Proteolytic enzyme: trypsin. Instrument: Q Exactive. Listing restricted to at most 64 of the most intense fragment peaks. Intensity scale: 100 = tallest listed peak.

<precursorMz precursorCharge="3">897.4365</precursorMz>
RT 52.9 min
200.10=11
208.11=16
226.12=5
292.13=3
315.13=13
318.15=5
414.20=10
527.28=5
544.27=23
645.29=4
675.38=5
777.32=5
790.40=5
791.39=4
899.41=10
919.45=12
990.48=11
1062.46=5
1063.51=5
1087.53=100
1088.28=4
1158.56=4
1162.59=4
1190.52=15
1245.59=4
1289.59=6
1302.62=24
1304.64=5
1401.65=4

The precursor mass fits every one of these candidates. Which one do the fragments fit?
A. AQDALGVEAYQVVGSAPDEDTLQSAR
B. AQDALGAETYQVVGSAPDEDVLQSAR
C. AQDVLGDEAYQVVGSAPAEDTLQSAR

C, peptide AQDVLGDEAYQVVGSAPAEDTLQSAR.

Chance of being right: 0.99
Ion assignments:
200.10: b(2)
292.13: int(YQ)
315.13: b(3)
414.20: b(4)
527.28: b(5)
544.27: y(10)(2+)
675.38: y(6)
790.40: y(7)
899.41: b(9)
919.45: y(8)
990.48: y(9)
1062.46: b(10)
1087.53: y(10)
1158.56: y(11)
1190.52: b(11)
1245.59: y(12)
1289.59: b(12)
1302.62: y(13)